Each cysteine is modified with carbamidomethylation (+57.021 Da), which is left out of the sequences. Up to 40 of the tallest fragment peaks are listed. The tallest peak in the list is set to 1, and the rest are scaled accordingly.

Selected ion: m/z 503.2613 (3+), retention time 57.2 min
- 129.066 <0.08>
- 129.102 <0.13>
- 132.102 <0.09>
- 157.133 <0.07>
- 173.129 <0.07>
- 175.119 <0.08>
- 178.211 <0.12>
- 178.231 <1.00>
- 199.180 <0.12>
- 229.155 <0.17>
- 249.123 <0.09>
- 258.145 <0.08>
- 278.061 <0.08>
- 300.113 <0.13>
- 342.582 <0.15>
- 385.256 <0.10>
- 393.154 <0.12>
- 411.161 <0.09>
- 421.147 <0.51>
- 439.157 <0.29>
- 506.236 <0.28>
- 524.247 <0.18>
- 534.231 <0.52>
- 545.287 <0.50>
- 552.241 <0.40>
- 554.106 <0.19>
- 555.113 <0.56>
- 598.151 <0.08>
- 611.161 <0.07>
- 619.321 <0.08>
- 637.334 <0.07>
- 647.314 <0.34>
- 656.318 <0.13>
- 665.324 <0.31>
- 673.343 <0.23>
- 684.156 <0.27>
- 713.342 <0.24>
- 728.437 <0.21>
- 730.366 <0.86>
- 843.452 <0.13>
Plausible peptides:
* EGDHIIIGQCRPL, 70%
* EGDHLIIGQCRPL, 25%
Mass alone cannot separate the I and L versions.
Neutral mass: 1506.762 Da
Identified fragments for the leading candidate: y1 +L (132.102), y2 +P (229.155), y3 +R (385.256), y4 +C (545.287), y5 +Q (673.343), y6 +G (730.366), y7 +I (843.452), b4 (439.157), b5 +I (552.241), b6 +I (665.324), y5-17 (656.318), y6-17 (713.342), b4-18 (421.147), b5-18 (534.231), b6-18 (647.314), a4 (411.161), a5 (524.247), a6 (637.334)

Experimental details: Taxonomy: Arabidopsis thaliana. The study asks whether the Arabidopsis histone chaperone ASF1 works with the HIRA (H3.3) or CAF-1 (H3.1) deposition pathway. Immunoprecipitation-mass spectrometry of tagged ASF1A and ASF1B from inflorescences identified interacting proteins, alongside genetic, chromatin and transcriptomic analyses of asf1 mutants. Sample details: strain: Col-0; method: IP-MS, 140 min gradient, Orbitrap. Digest: trypsin. Precursor fragmentation: HCD.